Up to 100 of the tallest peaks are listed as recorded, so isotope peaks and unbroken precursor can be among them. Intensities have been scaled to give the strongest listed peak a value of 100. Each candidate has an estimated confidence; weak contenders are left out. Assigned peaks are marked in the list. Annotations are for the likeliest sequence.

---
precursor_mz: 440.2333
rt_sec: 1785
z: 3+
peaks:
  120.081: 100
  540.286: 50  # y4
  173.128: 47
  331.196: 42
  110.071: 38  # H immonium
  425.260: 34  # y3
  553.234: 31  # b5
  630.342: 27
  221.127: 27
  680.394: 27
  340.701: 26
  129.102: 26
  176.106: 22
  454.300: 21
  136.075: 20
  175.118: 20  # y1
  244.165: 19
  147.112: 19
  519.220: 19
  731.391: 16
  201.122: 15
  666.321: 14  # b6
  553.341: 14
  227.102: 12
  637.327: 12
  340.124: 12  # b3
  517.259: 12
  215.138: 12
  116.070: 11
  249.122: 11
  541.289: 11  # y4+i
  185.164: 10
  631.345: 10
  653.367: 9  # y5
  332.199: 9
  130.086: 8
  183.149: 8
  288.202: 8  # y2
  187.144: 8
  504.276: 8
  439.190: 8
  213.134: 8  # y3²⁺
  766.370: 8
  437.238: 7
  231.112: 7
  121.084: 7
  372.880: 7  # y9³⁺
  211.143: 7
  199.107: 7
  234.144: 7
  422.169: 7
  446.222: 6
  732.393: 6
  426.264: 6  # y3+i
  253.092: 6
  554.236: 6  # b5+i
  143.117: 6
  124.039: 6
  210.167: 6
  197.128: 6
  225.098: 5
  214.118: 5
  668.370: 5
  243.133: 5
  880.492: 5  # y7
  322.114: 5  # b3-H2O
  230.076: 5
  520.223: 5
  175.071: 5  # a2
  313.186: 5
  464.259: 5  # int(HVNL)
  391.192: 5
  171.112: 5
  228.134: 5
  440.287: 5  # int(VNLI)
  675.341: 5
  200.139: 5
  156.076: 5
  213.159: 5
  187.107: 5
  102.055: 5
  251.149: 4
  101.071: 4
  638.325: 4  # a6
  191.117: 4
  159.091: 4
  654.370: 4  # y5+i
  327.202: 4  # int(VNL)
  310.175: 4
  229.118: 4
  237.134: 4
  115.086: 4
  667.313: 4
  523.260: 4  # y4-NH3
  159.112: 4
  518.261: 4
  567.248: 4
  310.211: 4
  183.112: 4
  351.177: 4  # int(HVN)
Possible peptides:
1) DSHVNLIDHLR (0.99)
Mods: none; Theoretical neutral mass: 1317.6789 Da; Mass error: -0.7 ppm; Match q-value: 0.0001; Protein: Squamous cell carcinoma antigen recognized by T-cells 3-like (LOC116305737, A0A6P8IW49); Observed mass: 1317.678 Da; Specificity: one end was not made by the enzyme; Residues the ladder does not order: D1-S2

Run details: The sample under study is from Actinia fragacea. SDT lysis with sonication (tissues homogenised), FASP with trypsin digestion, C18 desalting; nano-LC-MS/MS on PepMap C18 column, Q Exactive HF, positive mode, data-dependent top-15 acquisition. The sample: extract: SDT buffer protein extract, trypsin digest. Digested with trypsin. Fragment spectra were generated by HCD and measured on Q Exactive HF.